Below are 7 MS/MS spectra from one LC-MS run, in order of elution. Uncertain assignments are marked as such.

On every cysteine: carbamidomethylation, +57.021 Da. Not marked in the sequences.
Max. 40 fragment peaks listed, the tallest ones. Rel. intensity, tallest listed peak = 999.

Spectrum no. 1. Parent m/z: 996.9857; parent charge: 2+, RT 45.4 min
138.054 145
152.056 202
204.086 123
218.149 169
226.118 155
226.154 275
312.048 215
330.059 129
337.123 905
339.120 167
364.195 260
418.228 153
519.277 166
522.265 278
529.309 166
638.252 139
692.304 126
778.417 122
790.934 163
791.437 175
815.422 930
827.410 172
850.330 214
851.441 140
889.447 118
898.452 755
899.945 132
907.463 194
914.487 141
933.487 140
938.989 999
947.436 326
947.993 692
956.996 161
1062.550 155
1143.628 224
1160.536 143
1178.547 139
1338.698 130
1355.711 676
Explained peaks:
218.15: y2
418.23: y4
519.28: y5
815.42: y8
914.49: y9
1143.63: y11
1355.71: y13
790.93: y15^2+
638.25: b6
850.33: b8
1178.55: b11
1160.54: b11-H2O
947.99: p-H3PO4^2+
791.44: y15^2+ iso1
Potential peptides:
  SASS[+79.9663]PKPDTKVPQATAEAK (tentative)
  S[+79.9663]ASSPKPDTKVPQATAEAK (doubtful)
  SAS[+79.9663]SPKPDTKVPQATAEAK (doubtful)
Source protein: Cell cycle exit and neuronal differentiation protein 1 (Cend1, Q5FVI4)
Measured neutral mass: 1991.957 Da

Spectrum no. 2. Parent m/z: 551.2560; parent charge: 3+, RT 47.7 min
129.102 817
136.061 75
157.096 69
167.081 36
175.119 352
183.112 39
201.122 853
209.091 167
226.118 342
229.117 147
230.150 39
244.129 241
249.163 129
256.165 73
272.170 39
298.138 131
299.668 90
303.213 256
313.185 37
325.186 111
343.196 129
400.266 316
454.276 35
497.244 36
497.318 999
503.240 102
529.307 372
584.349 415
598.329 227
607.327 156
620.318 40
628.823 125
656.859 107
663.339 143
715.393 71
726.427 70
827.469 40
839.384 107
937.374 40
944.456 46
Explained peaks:
175.12: y1
303.21: y2
400.27: y3
497.32: y4
249.16: y4^2+
584.35: y5
715.39: y6
944.46: y8
628.82: y11^2+
229.12: b2
937.37: b8
663.34: y12-H3PO4^2+
298.14: b3-H3PO4
839.38: b8-H3PO4
201.12: a2
244.13: int. KD
313.19: int. PSK
Potential peptides:
  DIS[+79.9663]PSKDNMSPPKR (confident)
Calculated monoisotopic mass: 1650.7437 Da
Precursor error: +1.5 ppm
Measured neutral mass: 1650.746 Da

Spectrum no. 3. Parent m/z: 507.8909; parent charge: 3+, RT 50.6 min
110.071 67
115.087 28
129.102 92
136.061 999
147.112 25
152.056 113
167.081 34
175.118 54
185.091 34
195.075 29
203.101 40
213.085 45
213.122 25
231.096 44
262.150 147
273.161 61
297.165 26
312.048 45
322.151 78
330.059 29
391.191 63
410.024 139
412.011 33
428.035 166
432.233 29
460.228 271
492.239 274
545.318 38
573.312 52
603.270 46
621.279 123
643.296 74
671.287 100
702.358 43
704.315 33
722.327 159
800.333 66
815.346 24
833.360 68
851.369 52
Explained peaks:
175.12: y1
262.15: y2
391.19: y3
492.24: y4
621.28: y5
722.33: y6
851.37: y7
671.29: b5
800.33: b6
603.27: y5-H2O
704.32: y6-H2O
833.36: y7-H2O
297.17: b3-H3PO4
460.23: b4-H3PO4
573.31: b5-H3PO4
702.36: b6-H3PO4
643.30: a5
203.10: int. ET-CO
213.09: int. ET-H2O
231.10: int. ET
Potential peptides:
  ARS[+79.9663]YIETETESR (confident)
Calculated monoisotopic mass: 1520.6508 Da
Precursor error: +0.0 ppm
Measured neutral mass: 1520.651 Da

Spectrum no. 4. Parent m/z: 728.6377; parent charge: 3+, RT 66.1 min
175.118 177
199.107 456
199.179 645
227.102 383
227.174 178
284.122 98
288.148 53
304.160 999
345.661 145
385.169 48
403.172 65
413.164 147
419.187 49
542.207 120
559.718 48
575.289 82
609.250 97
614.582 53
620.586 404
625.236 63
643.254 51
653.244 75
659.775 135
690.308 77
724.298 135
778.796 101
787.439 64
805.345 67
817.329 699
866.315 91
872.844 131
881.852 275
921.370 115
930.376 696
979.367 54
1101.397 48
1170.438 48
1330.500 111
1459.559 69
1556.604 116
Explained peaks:
175.12: y1
304.16: y2
419.19: y3
575.29: y4
288.15: y4^2+
690.31: y5
345.66: y5^2+
805.35: y6
403.17: y6^2+
866.32: y14^2+
979.37: y16^2+
653.24: y16^3+
227.17: b2
559.72: y9-H3PO4^2+
609.25: y10-H3PO4^2+
659.78: y11-H3PO4^2+
724.30: y12-H3PO4^2+
817.33: y14-H3PO4^2+
881.85: y15-H3PO4^2+
930.38: y16-H3PO4^2+
199.18: a2
199.11: int. PE-CO
227.10: int. PE
284.12: int. PEG
413.16: int. PEGE
542.21: int. PEGEE
643.25: int. PEGEET
Potential peptides:
  LLPEGEETVES[+79.9663]DDDRDER (confident)
Calculated monoisotopic mass: 2182.8903 Da
Precursor error: +0.4 ppm
Source protein: Similar to human chromosome 1 open reading frame 52 (C2h1orf52, A0A8I6AL75)
Measured neutral mass: 2182.891 Da

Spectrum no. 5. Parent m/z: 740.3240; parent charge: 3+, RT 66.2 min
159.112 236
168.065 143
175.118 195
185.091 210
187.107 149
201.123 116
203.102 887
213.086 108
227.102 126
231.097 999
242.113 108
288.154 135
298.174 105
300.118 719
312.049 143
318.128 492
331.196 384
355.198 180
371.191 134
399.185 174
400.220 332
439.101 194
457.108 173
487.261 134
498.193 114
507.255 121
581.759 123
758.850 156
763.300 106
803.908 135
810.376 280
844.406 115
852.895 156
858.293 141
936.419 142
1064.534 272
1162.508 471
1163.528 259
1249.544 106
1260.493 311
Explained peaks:
331.20: y3
498.19: y4
810.38: y7
1260.49: y11
231.10: b2
318.13: b3
400.22: y4-H3PO4
936.42: y9-H3PO4
1162.51: y11-H3PO4
581.76: y11-H3PO4^2+
1249.54: y12-H3PO4
758.85: y15-H3PO4^2+
852.90: y17-H3PO4^2+
213.09: b2-H2O
300.12: b3-H2O
399.19: b4-H2O
203.10: a2
159.11: int. SV-CO
185.09: int. SP
187.11: int. SV
201.12: int. VT
227.10: int. PE
242.11: int. SGP
288.15: int. SVT
298.17: int. PLS
355.20: int. SGPL
Potential peptides:
  TESVTSGPLSPEGS[+79.9663]PSKS[+79.9663]PSK (fairly confident)
Calculated monoisotopic mass: 2217.9444 Da
Precursor error: +2.6 ppm
Source protein: Beta-adducin (Add2, Q05764)
Measured neutral mass: 2217.950 Da

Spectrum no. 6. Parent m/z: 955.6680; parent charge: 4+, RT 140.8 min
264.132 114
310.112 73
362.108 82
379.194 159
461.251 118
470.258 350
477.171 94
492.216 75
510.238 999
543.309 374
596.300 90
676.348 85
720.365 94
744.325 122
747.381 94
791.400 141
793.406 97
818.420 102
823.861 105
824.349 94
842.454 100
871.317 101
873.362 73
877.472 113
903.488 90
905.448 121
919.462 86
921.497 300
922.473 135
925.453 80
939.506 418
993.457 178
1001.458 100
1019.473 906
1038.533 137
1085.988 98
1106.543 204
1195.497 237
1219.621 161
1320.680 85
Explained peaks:
543.31: y5
842.45: y8
939.51: y9
470.26: y9^2+
310.11: b3
720.37: b7
791.40: b8
993.46: b10
1106.54: b11
1219.62: b12
1320.68: b13
921.50: y9-H2O
922.47: y9-NH3
461.25: y9-H2O^2+
492.22: b5-H2O
Potential peptides:
  GHDLSPLASDILTNTS[+79.9663]GS[+79.9663]M[+15.9949]DEGDDYLPPTTPAVEK (doubtful)
  GHDLSPLASDILTNTS[+79.9663]GSM[+15.9949]DEGDDYLPPTT[+79.9663]PAVEK (doubtful)
  GHDLSPLASDILTNTSGS[+79.9663]M[+15.9949]DEGDDYLPPTT[+79.9663]PAVEK (doubtful)
  GHDLSPLASDILTNT[+79.9663]SGS[+79.9663]M[+15.9949]DEGDDYLPPTTPAVEK (doubtful)
Measured neutral mass: 3818.643 Da

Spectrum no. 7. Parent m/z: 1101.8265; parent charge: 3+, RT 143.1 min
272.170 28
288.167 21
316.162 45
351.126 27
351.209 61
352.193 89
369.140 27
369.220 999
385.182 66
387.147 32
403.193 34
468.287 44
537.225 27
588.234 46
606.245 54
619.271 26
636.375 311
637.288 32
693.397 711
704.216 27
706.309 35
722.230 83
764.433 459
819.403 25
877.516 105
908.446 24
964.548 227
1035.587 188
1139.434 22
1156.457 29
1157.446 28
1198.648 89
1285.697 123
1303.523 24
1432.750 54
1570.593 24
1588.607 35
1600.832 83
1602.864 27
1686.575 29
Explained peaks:
272.17: y2
369.22: y3
468.29: y4
636.38: y6
693.40: y7
764.43: y8
877.52: y9
964.55: y10
1035.59: y11
1198.65: y12
1432.75: y14
1600.83: y16
351.21: y3-H2O
352.19: y3-NH3
387.15: b4-H3PO4
722.23: b7-H3PO4
1686.58: b15-NH3
316.16: int. PAF
403.19: int. PAFS
637.29: int. PAFSYA
Potential peptides:
  ETSS[+79.9663]PAS[+79.9663]PQNLQSDTPAFSYASLAGPAVPPR (doubtful)
  ETSS[+79.9663]PASPQNLQSDT[+79.9663]PAFSYASLAGPAVPPR (doubtful)
  ETS[+79.9663]SPAS[+79.9663]PQNLQSDTPAFSYASLAGPAVPPR (doubtful)
  ETSS[+79.9663]PASPQNLQS[+79.9663]DTPAFSYASLAGPAVPPR (doubtful)
Measured neutral mass: 3302.458 Da

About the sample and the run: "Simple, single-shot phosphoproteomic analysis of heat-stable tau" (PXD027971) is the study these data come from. The study's record names Macaca mulatta and Rattus norvegicus. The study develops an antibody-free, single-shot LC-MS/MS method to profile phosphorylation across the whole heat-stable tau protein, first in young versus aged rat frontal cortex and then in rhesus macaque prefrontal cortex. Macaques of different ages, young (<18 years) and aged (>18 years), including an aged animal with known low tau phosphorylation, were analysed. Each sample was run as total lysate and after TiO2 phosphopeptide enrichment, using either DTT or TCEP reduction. Proteolytic enzyme: trypsin. Instrument | Q Exactive.